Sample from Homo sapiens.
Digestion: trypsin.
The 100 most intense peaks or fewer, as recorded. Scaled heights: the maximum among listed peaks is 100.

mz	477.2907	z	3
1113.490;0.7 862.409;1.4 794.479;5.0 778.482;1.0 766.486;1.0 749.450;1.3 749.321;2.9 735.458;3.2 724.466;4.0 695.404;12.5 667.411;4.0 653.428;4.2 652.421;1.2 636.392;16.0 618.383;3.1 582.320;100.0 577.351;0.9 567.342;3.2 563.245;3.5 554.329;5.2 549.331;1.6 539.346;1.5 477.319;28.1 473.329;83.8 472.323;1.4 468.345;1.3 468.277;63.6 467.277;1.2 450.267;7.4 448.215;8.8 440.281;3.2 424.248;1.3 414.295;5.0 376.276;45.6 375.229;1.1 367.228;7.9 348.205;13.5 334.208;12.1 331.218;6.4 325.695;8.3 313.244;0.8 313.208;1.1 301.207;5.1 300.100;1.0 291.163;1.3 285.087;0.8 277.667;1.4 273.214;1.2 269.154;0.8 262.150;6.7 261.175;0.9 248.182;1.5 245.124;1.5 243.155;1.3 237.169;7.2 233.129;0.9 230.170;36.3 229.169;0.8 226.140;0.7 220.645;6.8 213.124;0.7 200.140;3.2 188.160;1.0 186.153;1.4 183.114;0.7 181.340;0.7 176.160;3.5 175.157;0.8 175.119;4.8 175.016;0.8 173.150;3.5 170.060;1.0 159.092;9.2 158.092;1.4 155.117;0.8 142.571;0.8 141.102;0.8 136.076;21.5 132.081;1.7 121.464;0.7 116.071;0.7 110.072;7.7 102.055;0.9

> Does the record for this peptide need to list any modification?
Yes. On the peptide: a TMT 6/10/11-plex tag on the N-terminus and a TMT 6/10/11-plex tag on K8.

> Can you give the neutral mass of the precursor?
Applying (m/z − 1.00728) × 3 yields 1428.850 Da.

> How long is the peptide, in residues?
The peptide is 8 residues long.

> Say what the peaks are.
376.276 [y1 +K(tmt)], 473.329 [y2 +P], 237.169 [y2++], 636.392 [y3 +Y], 735.458 [y4 +V], 331.218 [b1 +(tmt)-T], 468.277 [b2 +H], 582.320 [b3 +N], 695.404 [b4 +L], 348.205 [b4++], 794.479 [b5 +V], 618.383 [y3-H2O], 450.267 [b2-H2O], 440.281 [a2], 554.329 [a3], 667.411 [a4], 110.072 [immonium H], 136.076 [immonium Y], 230.170 [tag ion]

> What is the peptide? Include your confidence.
{"(tmt)-THNLVYPK(tmt)": "99%"}

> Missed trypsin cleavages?
It has none.

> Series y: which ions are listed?
y1, y2, y3 and y4.

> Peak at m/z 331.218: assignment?
The peak at m/z 331.218 is b1: the first residue (T), charge 1+.